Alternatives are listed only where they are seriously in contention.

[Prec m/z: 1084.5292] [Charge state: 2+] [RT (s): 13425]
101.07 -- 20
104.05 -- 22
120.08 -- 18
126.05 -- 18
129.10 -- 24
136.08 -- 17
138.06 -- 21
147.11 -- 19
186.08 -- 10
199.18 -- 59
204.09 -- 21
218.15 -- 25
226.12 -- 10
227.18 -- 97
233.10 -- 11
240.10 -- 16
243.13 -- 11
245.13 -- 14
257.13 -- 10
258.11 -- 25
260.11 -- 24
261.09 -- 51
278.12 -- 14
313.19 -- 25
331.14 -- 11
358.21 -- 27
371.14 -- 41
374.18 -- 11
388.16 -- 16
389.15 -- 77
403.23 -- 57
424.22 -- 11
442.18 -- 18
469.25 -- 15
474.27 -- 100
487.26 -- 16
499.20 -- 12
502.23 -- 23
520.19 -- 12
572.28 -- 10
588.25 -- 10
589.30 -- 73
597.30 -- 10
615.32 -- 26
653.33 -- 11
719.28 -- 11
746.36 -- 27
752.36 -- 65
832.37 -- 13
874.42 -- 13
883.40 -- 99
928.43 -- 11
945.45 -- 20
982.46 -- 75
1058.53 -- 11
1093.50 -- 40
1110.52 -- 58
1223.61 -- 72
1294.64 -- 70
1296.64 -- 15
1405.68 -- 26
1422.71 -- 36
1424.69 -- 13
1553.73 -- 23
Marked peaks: 147.11 -> y(1) +K, 218.15 -> y(2) +A, 403.23 -> y(4) +GQ, 474.27 -> y(5) +A, 589.30 -> y(6) +D, 752.36 -> y(7) +Y, 883.40 -> y(8) +M, 982.46 -> y(9) +V, 1110.52 -> y(10) +Q, 1223.61 -> y(11) +L, 1294.64 -> y(12) +A, 1422.71 -> y(13) +Q, 1553.73 -> y(14) +M, 227.18 -> b(2) +LL, 358.21 -> b(3) +M, 487.26 -> b(4) +E, 615.32 -> b(5) +Q, 746.36 -> b(6) +M, 874.42 -> b(7) +Q, 945.45 -> b(8) +A, 1058.53 -> b(9) +L, 129.10 -> y(1)-18, 1093.50 -> y(10)-17, 1405.68 -> y(13)-17, 469.25 -> b(4)-18, 597.30 -> b(5)-18, 928.43 -> b(8)-17, 199.18 -> a(2), 233.10 -> int(ME-28), 240.10 -> int(EQ-18), 245.13 -> int(LM), 257.13 -> int(AGQ), 258.11 -> int(EQ), 260.11 -> int(QM), 261.09 -> int(ME), 331.14 -> int(MQA), 371.14 -> int(MEQ-18), 374.18 -> int(LME), 388.16 -> int(QMQ), 389.15 -> int(MEQ), 502.23 -> int(LMEQ), 520.19 -> int(MEQM), 101.07 -> imm(Q), 104.05 -> imm(M), 136.08 -> imm(Y)
Assignment: LLMEQMQALQVMYDAGQAK, 0.99
Elemental formula: C93H154N24O29S3; Theoretical neutral mass: 2167.0476 Da; Backbone bonds with an ion: 16 of 18; Protein's organism: Homo sapiens; Observed mass: 2167.044 Da

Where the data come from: Biological source: Homo sapiens. Recorded for this sample: material: ejaculated spermatozoa. Digest: trypsin. For these spectra the fragmentation method was HCD.